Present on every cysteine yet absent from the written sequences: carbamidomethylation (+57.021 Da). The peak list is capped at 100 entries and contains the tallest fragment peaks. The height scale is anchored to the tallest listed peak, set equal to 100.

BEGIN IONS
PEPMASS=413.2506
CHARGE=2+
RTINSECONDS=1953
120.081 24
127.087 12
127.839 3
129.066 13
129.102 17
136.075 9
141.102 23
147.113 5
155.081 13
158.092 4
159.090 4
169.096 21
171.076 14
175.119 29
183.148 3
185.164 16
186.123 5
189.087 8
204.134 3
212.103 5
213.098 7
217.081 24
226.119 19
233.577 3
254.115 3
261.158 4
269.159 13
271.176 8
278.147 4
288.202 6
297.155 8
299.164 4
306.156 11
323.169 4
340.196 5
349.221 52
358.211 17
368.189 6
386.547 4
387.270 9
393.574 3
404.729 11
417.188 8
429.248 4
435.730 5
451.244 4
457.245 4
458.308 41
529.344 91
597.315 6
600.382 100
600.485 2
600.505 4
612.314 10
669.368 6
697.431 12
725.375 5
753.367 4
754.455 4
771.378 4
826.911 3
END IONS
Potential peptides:
* AGPAAAVLR (very strong)
Molecular formula: C36H64N12O10 | Precursor error: -0.2 ppm | Matched intensity: 63% | Cleavages seen: 8 of 8 | Source protein: C-X-C motif chemokine 5 (CXCL5, P42830) | Residues: 37-45 | Protein's organism: Homo sapiens | Observed mass: 824.487 Da | Cleavage: one end was not made by the enzyme | Residues the ladder does not order: none
Fragment ions: GP-CO internal (127.087), b2+ (129.066), PA-CO internal (141.102), GP internal (155.081), y1-NH3+ (158.092), PA internal (169.096), y1+ (175.119), b3+ (226.119), a4+ (269.159), y2-NH3+ (271.176), y2+ (288.202), b4+ (297.155), a5+ (340.196), y7++ (349.221), b5+ (368.189), y3+ (387.270), y4+ (458.308), y5+ (529.344), y6+ (600.382), y7+ (697.431), y8+ (754.455)

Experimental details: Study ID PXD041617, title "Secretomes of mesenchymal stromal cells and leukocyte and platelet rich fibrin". Species of origin: Homo sapiens. Experimental condition: material: L-PRF conditioned medium; extract: conditioned medium, 3 kDa ultrafiltration. The protease here was trypsin. MS instrument: LTQ Orbitrap Elite | fragmentation: HCD.